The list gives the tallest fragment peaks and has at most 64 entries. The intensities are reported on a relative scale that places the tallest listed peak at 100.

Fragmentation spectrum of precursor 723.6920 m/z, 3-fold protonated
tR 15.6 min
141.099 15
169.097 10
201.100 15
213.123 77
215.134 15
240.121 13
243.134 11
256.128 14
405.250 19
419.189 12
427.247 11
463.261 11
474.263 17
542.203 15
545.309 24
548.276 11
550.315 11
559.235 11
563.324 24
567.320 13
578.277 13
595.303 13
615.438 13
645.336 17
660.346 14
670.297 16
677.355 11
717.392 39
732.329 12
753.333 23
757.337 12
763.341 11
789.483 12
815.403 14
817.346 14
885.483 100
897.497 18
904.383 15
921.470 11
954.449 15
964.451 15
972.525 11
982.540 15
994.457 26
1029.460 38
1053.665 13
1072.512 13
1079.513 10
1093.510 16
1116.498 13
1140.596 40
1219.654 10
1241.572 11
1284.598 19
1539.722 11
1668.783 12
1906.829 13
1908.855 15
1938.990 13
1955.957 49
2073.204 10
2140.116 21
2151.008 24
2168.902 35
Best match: APPPLSPPQPASPAEEDKM[+15.9949]PP
Match confidence: fairly high
Modified residues: oxidation on M19
Elemental formula: C96H149N23O32S
Monoisotopic mass: 2168.0460 Da
Precursor mass error: +3.8 ppm
Share of listed intensity explained: 40%
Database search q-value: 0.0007
Source protein: Glucosidase 2 subunit beta (PRKCSH, P14314)
Location: 338-358
Organism: Homo sapiens
Precursor neutral mass: 2168.054 Da
Residues the ladder does not order: A1-P2, P3-S6, P7-Q9, P13-E15, E16-M19
Assigned peaks:
- a2, 141.099
- b2, 169.097
- y2, 213.123
- int(PAS), 256.128
- int(PPPL), 405.250
- int(PAEED), 542.203
- b6-H2O, 545.309
- b6, 563.324
- int(PAEEDK), 670.297
- y6, 732.329
- b9, 885.483
- b10, 982.540
- y9, 1029.460
- y10, 1116.498
- b12, 1140.596
- b13-H2O, 1219.654
- y12, 1284.598
- b19-H2O, 1938.990

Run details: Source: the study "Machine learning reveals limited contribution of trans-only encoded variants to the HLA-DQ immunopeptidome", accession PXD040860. Derived from Homo sapiens. Protease treatment was omitted before the peptides were measured. The mass spectrometer used for acquisition was TripleTOF 5600.